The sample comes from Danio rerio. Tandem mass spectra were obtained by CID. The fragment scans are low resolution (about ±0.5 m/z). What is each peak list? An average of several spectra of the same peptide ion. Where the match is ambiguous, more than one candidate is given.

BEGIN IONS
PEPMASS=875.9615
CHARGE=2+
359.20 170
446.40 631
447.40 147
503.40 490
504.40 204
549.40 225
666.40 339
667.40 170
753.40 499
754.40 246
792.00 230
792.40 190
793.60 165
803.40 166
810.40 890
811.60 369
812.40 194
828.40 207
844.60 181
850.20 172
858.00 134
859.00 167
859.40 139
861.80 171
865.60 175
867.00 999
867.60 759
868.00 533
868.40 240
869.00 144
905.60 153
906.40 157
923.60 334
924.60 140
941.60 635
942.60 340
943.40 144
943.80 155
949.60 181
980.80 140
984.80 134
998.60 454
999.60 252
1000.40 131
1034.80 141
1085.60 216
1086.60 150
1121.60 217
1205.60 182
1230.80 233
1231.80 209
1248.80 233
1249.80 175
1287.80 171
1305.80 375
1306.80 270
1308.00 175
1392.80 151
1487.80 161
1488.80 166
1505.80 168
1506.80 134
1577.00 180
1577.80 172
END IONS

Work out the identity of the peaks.
359.20	y3+
446.40	y4+
503.40	y5+
666.40	y6+
753.40	y7+
810.40	y8+
923.60	y9+
828.40	b9+
941.60	b10+
998.60	b11+
1085.60	b12+
1248.80	b13+
1305.80	b14+
1392.80	b15+
1505.80	b16+
1577.00	b17+
905.60	y9-H2O+
1287.80	b14-H2O+
1487.80	b16-H2O+
867.00	parent-H2O++
447.40	y4+ iso1
504.40	y5+ iso1
667.40	y6+ iso1
754.40	y7+ iso1
811.60	y8+ iso1
924.60	y9+ iso1
942.60	b10+ iso1
999.60	b11+ iso1
1086.60	b12+ iso1
1249.80	b13+ iso1
1306.80	b14+ iso1
1506.80	b16+ iso1
1577.80	b17+ iso1

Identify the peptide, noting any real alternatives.
GGVIIAADMLGSYGSLAR (very high)